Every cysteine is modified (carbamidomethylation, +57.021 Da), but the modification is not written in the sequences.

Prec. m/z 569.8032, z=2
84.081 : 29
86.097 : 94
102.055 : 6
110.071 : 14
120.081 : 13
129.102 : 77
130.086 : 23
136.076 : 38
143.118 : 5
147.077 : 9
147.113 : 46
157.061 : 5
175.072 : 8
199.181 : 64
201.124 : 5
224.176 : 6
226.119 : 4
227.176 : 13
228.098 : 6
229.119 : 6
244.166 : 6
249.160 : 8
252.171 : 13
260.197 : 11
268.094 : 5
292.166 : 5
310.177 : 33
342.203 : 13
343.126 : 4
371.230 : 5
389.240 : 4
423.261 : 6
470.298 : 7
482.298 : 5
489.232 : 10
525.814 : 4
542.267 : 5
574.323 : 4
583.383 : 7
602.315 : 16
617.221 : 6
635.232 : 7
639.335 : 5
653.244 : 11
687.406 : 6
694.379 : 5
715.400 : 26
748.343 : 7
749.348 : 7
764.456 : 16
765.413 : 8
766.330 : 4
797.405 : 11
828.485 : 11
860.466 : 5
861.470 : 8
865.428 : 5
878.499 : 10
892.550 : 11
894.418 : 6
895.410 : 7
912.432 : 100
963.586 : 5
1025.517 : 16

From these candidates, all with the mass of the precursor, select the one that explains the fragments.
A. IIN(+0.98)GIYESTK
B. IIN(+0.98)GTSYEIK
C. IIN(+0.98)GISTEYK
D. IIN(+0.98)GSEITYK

Answer: B
Matches (b and y ions) = 6 for A, 9 for B, 7 for C and 7 for D.

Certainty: 99%
Ions assigned: y1+ (147.113); y2+ (260.197); y3+ (389.240); y5+ (639.335); y7+ (797.405); y8+ (912.432); y9+ (1025.517); b2+ (227.176); b3+ (342.203); y1-H2O+ (129.102); y1-NH3+ (130.086); y3-H2O+ (371.230); y8-H2O+ (894.418); y8-NH3+ (895.410); a2+ (199.181); int. IN(+0.98)-CO (201.124); int. IN(+0.98) (229.119); immonium K-NH3 (84.081); immonium L/I (86.097); immonium E (102.055); immonium Y (136.076)